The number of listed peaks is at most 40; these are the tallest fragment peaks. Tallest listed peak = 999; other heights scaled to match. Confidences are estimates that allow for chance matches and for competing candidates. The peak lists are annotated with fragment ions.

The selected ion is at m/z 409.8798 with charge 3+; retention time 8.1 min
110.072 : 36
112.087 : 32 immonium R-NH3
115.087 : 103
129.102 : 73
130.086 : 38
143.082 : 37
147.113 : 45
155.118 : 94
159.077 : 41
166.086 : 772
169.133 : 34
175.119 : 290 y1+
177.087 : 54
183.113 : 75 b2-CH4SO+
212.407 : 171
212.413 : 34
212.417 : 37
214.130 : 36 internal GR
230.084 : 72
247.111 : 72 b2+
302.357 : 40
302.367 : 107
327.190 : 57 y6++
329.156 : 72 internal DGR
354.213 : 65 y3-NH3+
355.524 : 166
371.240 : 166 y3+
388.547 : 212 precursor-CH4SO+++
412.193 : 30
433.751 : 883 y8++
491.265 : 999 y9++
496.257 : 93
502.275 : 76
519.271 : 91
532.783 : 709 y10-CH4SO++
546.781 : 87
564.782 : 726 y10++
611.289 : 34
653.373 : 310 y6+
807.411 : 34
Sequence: VM(+15.99)DGRPGQPVR - 0.99
Chemical formula: C50H86N18O16S; Theoretical neutral mass: 1226.6190 Da; Precursor mass error: -1.2 ppm; Bonds covered: 6 of 10; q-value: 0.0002; Source protein: Type IV conjugative transfer system lipoprotein TraV (traV, A0A133WX68); Position in protein: 62-72; Protein's organism: Legionella pneumophila; Precursor neutral mass: 1226.618 Da; Peptide ends: one end was not made by the enzyme; Stretches of unproven order: G4-R5, P6-Q8, P9-V10

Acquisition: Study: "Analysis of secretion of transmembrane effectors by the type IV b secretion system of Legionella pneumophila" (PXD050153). Organism: Legionella pneumophila. Protease for the digest: trypsin. Peptides were fragmented with HCD and the spectra were recorded on Q Exactive.